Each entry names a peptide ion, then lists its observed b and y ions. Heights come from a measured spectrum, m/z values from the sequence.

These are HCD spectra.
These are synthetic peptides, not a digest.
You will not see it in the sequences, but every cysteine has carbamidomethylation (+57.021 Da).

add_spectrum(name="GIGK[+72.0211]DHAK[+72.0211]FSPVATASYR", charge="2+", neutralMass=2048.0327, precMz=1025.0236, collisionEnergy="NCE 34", mz=np.array([175.119, 338.182, 425.214, 496.251, 597.299, 668.336, 680.336, 751.373, 753.889, 864.457, 939.971, 951.489, 1098.558, 1185.590, 1298.674, 1369.711, 1506.770, 1621.797]), intensity=np.array([444, 71, 92, 144, 150, 202, 358, 508, 191, 685, 105, 999, 948, 161, 893, 748, 207, 204]), label=["y1", "y2", "y3", "y4", "y5", "y6", "b6", "b7", "y13^2+", "y8", "y16^2+", "y9", "y10", "b10", "y11", "y12", "y13", "y14"])

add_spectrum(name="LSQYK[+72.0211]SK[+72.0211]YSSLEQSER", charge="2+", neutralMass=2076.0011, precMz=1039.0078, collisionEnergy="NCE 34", mz=np.array([175.119, 201.123, 304.162, 329.182, 391.194, 492.245, 519.252, 648.295, 761.379, 848.411, 935.443, 1098.506, 1298.622, 1385.654, 1585.770, 1748.834]), intensity=np.array([299, 68, 61, 128, 195, 90, 180, 187, 157, 275, 618, 617, 351, 999, 280, 133]), label=["y1", "b2", "y2", "b3", "y3", "b4", "y4", "y5", "y6", "y7", "y8", "y9", "y10", "y11", "y12", "y13"])

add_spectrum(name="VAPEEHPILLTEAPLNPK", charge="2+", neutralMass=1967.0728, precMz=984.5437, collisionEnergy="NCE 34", mz=np.array([147.113, 171.113, 244.166, 268.166, 358.208, 471.293, 568.345, 639.382, 653.392, 768.425, 869.473, 873.446, 899.491, 935.009, 982.557, 986.531, 1095.641, 1099.615, 1200.662, 1329.705, 1400.742, 1610.879, 1724.922]), intensity=np.array([216, 56, 999, 54, 325, 29, 619, 225, 74, 80, 119, 97, 255, 33, 112, 147, 149, 154, 37, 146, 297, 47, 82]), label=["y1", "b2", "y2", "b3", "y3", "y4", "y5", "y6", "y12^2+", "y7", "y8", "b8", "y16^2+", "y17^2+", "y9", "b9", "y10", "b10", "b11", "b12", "b13", "b15", "b16"])

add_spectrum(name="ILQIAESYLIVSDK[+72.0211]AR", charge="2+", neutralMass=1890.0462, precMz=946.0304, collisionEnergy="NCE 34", mz=np.array([175.119, 227.175, 355.234, 446.272, 468.318, 561.299, 648.331, 747.400, 860.484, 973.568, 1136.631, 1223.663, 1352.706, 1423.743, 1536.827, 1664.885]), intensity=np.array([493, 467, 937, 461, 65, 195, 487, 708, 604, 607, 324, 680, 649, 999, 415, 117]), label=["y1", "b2", "b3", "y3", "b4", "y4", "y5", "y6", "y7", "y8", "y9", "y10", "y11", "y12", "y13", "y14"])